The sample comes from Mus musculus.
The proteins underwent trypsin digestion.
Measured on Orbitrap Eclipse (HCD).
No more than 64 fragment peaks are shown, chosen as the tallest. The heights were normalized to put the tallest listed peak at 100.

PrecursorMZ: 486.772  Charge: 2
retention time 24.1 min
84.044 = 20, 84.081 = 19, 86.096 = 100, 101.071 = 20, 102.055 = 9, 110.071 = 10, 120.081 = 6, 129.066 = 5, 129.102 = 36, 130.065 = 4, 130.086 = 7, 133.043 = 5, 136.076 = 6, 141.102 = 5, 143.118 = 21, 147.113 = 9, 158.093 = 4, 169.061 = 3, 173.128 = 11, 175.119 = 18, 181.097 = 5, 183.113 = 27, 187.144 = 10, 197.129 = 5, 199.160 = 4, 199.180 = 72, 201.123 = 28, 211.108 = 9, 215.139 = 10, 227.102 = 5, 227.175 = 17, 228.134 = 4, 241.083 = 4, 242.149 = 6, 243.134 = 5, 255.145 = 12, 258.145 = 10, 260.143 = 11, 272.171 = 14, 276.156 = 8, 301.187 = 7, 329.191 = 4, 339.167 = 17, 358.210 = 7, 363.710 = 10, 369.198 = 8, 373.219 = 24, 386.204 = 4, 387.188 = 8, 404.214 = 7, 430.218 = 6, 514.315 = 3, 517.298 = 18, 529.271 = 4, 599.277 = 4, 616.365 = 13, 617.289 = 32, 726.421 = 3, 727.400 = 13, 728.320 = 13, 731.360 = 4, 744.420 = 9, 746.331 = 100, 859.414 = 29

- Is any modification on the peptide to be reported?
  Modifications to report: none.

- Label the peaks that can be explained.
  147.113 (y1 +K), 276.156 (y2 +E), 404.214 (y3 +Q), 517.298 (y4 +L), 616.365 (y5 +V), 744.420 (y6 +Q), 129.102 (y1-H2O), 130.086 (y1-NH3), 258.145 (y2-H2O), 386.204 (y3-H2O), 387.188 (y3-NH3), 726.421 (y6-H2O), 727.400 (y6-NH3), 363.710 (y6-H2O^2), 211.108 (b2-H2O), 339.167 (b3-H2O), 102.055 (a1), 201.123 (a2), 84.044 (immonium E-H2O), 84.081 (immonium K-NH3), 86.096 (immonium L/I), 101.071 (immonium Q)

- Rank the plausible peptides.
  1. EVQVLQEK - very strong